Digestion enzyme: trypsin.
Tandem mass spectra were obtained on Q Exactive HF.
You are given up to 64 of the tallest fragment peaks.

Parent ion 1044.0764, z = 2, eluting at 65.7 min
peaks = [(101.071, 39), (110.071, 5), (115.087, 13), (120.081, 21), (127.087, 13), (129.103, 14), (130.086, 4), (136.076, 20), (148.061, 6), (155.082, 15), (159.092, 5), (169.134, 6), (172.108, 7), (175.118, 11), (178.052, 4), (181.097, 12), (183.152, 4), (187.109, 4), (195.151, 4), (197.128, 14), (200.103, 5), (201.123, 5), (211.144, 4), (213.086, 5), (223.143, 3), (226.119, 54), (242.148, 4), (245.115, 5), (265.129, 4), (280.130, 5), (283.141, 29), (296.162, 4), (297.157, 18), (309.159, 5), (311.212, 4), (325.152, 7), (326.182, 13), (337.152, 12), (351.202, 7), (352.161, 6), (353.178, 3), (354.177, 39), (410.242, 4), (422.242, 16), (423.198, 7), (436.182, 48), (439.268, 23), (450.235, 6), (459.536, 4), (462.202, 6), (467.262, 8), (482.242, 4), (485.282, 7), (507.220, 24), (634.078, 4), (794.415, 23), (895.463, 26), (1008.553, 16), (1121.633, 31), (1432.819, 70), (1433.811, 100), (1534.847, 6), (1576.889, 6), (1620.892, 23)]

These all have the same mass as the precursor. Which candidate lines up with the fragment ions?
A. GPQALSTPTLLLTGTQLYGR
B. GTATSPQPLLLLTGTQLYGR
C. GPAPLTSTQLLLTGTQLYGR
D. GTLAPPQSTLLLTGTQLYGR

Answer: A

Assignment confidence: firm, 99%
Peak annotations: 101.071 is Imm-Q; 127.087 is a2+; 136.076 is Imm-Y; 155.082 is b2+; 172.108 is internal-QA-CO; 175.118 is y1+; 200.103 is internal-QA; 201.123 is internal-LS; 226.119 is internal-PQ; 242.148 is internal-QL; 265.129 is b3-H2O+; 283.141 is b3+; 297.157 is internal-PQA; 326.182 is a4+; 337.152 is b4-NH3+; 354.177 is b4+; 410.242 is internal-PQAL; 439.268 is a5+; 450.235 is b5-NH3+; 467.262 is b5+; 794.415 is y7+; 895.463 is y8+; 1008.553 is y9+; 1121.633 is y10+; 1432.819 is y13+; 1433.811 is b15-H2O+; 1620.892 is y15+